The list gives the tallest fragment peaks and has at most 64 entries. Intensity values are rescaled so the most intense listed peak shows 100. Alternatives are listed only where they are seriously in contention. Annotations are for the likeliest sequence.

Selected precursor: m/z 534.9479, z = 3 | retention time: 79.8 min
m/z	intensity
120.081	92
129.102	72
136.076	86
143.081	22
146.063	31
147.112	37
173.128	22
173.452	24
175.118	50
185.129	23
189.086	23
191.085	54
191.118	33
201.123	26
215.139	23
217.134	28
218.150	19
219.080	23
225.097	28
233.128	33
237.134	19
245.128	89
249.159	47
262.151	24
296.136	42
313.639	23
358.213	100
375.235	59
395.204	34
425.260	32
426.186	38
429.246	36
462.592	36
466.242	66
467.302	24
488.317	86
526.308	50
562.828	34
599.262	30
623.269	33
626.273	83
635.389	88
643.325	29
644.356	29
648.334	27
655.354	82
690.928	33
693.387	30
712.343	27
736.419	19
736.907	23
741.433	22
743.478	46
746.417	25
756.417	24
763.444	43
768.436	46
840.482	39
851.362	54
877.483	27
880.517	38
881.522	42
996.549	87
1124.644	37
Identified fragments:
mz,ion
136.076,immonium Y
175.118,y1
191.085,a2
219.080,b2
425.260,y3
526.308,y4
562.828,y9^2
644.356,y10^2
655.354,y5
768.436,y6
881.522,y7
996.549,y8
1124.644,y9
Call: MSPYKDILETHLR 99%
Formula: C71H115N19O21S; Calculated mass: 1601.8236 Da; Mass error: -1.1 ppm; Intensity explained: 25%; Species: Homo sapiens; Neutral mass: 1601.822 Da
Looks chimeric with: SHAVAC[+57.0215]VNQFIISR, 3+, precursor 534.61. Ions: b2 225.097, y2 262.151, b3 296.136, y3 375.235, b4 395.204, b5 466.242, y4 488.317, b6 626.273, y5 635.389, y6 763.444, y7 877.483

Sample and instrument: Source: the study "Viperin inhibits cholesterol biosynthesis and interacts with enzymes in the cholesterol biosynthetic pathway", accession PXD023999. Species sampled: Homo sapiens. enzyme=trypsin. Spectra from Orbitrap Fusion, fragmentation method HCD.